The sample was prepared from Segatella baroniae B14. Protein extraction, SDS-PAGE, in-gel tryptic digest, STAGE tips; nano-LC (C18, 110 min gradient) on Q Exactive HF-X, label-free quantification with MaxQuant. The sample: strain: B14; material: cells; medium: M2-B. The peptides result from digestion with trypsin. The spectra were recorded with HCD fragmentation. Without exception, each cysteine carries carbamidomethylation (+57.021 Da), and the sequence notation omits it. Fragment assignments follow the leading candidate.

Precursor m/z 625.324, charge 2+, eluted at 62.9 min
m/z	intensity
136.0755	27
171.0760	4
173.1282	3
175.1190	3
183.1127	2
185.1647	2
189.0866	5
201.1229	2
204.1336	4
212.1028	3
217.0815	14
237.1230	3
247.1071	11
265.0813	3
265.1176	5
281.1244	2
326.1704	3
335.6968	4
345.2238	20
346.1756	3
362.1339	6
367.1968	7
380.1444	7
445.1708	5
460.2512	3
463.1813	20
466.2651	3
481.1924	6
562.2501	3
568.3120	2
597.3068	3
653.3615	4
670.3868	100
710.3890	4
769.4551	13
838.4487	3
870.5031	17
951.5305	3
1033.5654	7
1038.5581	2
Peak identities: 175.1190 y1, 345.2238 y3, 460.2512 y4, 670.3868 y6, 335.6968 y6++, 769.4551 y7, 870.5031 y8, 1033.5654 y9, 217.0815 b2, 380.1444 b3, 481.1924 b4, 653.3615 y6-NH3, 362.1339 b3-H2O, 463.1813 b4-H2O, 562.2501 b5-H2O, 189.0866 a2, 173.1282 internal TV-CO, 183.1127 internal TV-H2O, 201.1229 internal TV, 237.1230 internal YT-CO, 247.1071 internal YT-H2O, 265.1176 internal YT, 326.1704 internal PLD, 136.0755 immonium Y
Assignment: TDYTVPLDLGR
Est. probability: 99%
Mods: none
Elemental formula: C55H88N14O19
Theoretical neutral mass: 1248.6350 Da
Bonds covered: 7 of 10
Protein: Fructan beta-(2,6)-fructosidase (sacC, D8DUL1)
Residues: 78-88
Taxon: Segatella baroniae
Likely co-fragmented peptide: NPSLQLMVYGK/2 at m/z 625.33, with 204.1336 y2, 212.1028 b2, 367.1968 y3, 466.2651 y4, 597.3068 y5, 710.3890 y6, 838.4487 y7, 951.5305 y8, 1038.5581 y9